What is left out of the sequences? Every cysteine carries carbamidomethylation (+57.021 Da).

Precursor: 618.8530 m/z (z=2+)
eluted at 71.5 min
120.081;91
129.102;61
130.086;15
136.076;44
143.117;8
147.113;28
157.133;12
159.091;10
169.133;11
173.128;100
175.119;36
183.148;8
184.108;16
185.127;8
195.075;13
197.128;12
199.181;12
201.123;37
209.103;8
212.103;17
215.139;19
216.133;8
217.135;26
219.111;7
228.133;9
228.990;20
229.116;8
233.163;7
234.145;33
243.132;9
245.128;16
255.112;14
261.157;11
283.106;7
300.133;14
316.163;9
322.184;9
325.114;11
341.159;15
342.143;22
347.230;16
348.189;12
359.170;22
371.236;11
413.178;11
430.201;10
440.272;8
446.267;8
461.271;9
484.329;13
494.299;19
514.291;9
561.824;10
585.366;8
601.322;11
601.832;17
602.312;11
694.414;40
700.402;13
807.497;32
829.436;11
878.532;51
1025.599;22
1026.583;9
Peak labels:
- 147.113: y(1)
- 234.145: y(2)
- 347.230: y(3)
- 494.299: y(4)
- 694.414: y(6)
- 807.497: y(7)
- 878.532: y(8)
- 1025.599: y(9)
- 561.824: y(10) 2+
- 212.103: b(2)
- 359.170: b(3)
- 430.201: b(4)
- 129.102: y(1)-H2O
- 130.086: y(1)-NH3
- 216.133: y(2)-H2O
- 195.075: b(2)-NH3
- 341.159: b(3)-H2O
- 342.143: b(3)-NH3
- 413.178: b(4)-NH3
- 184.108: a(2)
- 157.133: int AI-CO
- 173.128: int IS-CO
- 185.127: int AI
- 201.123: int IS
- 217.135: int PF-CO
- 219.111: int FA
- 245.128: int PF
- 316.163: int PFA
- 348.189: int SIF
- 120.081: immonium F
Best match: NPFAISIFLSK (confidence 0.99)
Molecular formula: C60H93N13O15 | Error: +0.0 ppm | Bond coverage: 9 of 10

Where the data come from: Sample details: organism: Metallosphaera javensis and Candidatus Micrarchaeota ARM-1; material: whole cells; treatment: co-culture with symbiont ARM-1. Protease used: trypsin. MS instrument: Orbitrap Exploris 480 | fragmentation: HCD.